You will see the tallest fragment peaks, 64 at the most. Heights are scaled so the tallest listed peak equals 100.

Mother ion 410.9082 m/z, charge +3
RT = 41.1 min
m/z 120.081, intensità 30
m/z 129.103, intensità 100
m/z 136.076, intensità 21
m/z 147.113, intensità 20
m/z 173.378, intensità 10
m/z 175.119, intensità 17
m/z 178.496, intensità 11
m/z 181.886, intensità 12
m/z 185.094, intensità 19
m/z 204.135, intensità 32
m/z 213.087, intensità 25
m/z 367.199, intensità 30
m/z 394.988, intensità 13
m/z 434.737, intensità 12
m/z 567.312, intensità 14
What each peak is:
y1 +K: 147.113
y2 +G: 204.135
y3 +Y: 367.199
y5 +TV: 567.312
b2 +PD: 213.087
y1-H2O: 129.103
a2: 185.094
imm Y: 136.076
Match: PDIKPITVYGK [99%]
PTMs: none
Elemental formula: C58H95N13O16
Calculated monoisotopic mass: 1229.7020 Da
Precursor error: +0.6 ppm
Matched intensity: 71%
Cleavages seen: 5 of 10
Protein match: Glutathione S-transferase 1 (ALT_5867, A0AAN4PM06)
Order not fixed by the main ion series: P1-D2, I3-I6, T7-V8

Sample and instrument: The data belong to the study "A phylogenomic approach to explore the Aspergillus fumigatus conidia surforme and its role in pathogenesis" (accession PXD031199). Recorded for this sample: material: conidial surface peptides (trypsin shaving); medium: potato dextrose agar. The proteins were cleaved with trypsin. Measured on Q Exactive HF.